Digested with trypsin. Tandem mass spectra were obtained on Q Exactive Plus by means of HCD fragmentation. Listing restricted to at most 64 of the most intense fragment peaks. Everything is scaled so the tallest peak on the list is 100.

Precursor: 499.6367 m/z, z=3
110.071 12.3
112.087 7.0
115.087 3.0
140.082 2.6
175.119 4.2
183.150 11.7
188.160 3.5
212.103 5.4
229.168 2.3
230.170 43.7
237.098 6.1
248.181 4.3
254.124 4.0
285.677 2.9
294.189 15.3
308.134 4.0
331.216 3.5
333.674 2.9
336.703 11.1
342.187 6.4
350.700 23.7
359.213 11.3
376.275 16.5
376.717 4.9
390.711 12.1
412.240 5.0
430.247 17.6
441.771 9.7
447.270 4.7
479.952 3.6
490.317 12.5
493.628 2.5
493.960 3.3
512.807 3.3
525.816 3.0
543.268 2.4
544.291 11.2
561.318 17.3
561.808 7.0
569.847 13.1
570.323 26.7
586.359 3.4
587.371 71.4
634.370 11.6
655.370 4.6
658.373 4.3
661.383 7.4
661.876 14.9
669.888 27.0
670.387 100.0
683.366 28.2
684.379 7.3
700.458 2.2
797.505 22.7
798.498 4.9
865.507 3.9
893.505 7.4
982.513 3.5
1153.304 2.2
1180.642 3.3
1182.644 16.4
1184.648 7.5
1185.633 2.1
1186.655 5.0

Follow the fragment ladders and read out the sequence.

Precursor: m/z 499.6367; charge: 3+; neutral mass: 1495.888 Da.

The y ions, taken from the C-terminus, build up from water plus a proton (19.018):
y1 376.275: +357.257 = K(+229.16)
y2 490.317: +114.042 = N
y3 587.371: +97.054 = P
y4 700.458: +113.087 = L/I
y5 797.505: +97.047 = P
Subtracting the last y ion from MH+: 699.39 = a stretch that the mass alone does not identify

b ladder (N-terminus first), start = proton (1.007):
b1 359.213: +358.206 = E with the terminal +229.16
b2 430.247: +71.034 = A
b3 544.291: +114.044 = N

b 544.291 plus y 797.505 differs from the neutral mass plus two protons by 156.11 = R

The peptide comes out as (+229.16)-EANRPLPNK(+229.16), calculated mass 1495.888 Da. These steps cannot tell L from I.

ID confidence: 0.99
Annotated peaks:
m/z 112.087: immonium R-NH3
m/z 212.103: internal-PN
m/z 230.170: cleaved tag
m/z 285.677: y3-NH3++
m/z 294.189: y3++
m/z 331.216: a1
m/z 342.187: b4-NH3++
m/z 350.700: b4++
m/z 359.213: b1
m/z 376.275: y1
m/z 390.711: b5-NH3++
m/z 412.240: b2-H2O
m/z 430.247: b2
m/z 490.317: y2
m/z 493.628: p-H2O+++
m/z 493.960: p-NH3+++
m/z 525.816: y7-NH3++
m/z 544.291: b3
m/z 561.318: b8++
m/z 569.847: y8++
m/z 587.371: y3
m/z 683.366: b4-NH3
m/z 700.458: y4
m/z 797.505: y5
m/z 893.505: b6-NH3